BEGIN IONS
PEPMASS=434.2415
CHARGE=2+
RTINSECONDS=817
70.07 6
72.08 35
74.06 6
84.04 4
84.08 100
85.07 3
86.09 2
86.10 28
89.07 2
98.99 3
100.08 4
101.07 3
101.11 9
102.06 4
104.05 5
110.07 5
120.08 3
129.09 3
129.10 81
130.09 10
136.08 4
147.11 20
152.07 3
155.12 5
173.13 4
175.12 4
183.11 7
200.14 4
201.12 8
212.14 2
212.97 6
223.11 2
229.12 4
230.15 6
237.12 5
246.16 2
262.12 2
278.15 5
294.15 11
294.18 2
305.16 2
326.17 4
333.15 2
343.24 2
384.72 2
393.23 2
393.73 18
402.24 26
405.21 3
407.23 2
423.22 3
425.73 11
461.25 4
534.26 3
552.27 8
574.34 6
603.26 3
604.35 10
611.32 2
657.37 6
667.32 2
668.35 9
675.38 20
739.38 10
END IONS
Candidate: KAGGFLM(+15.99)K
Confidence: 99%
Chemical formula: C39H66N10O10S
Error: +0.0 ppm
Bond coverage: 6 of 7
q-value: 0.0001
Protein match: Phosphoglycerate kinase 1 (PGK1, Q3T0P6)
Protein positions: 184-191
Protein's organism: Bos taurus
Measured neutral mass: 866.468 Da
Stretches of unproven order: G4-F5
Fragment assignments:
ion	m/z
immonium K-NH3	84.08
immonium L/I	86.10
a1+	101.11
immonium M	104.05
immonium F	120.08
y1-H2O+	129.10
y1-NH3+	130.09
y1+	147.11
b2-NH3+	183.11
b2+	200.14
y2-CH4SO+	230.15
int(GGF)	262.12
y2+	294.15
int(AGGF)	333.15
y3-CH4SO+	343.24
p-CH4SO++	402.24
y3+	407.23
p-NH3++	425.73
b5+	461.25
b6+	574.34
y6-CH4SO+	604.35
y5+	611.32
b7-CH4SO+	657.37
y6+	668.35
y7-CH4SO+	675.38
y7+	739.38

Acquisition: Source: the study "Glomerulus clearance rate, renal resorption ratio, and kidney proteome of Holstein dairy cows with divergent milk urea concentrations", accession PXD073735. The sample originates from Bos taurus. Sample conditions: strain: German Holstein; material: kidney cortex and medulla; medium: total mixed ration, 15% crude protein. Digestion: trypsin. The instrument in this experiment was Q Exactive HF.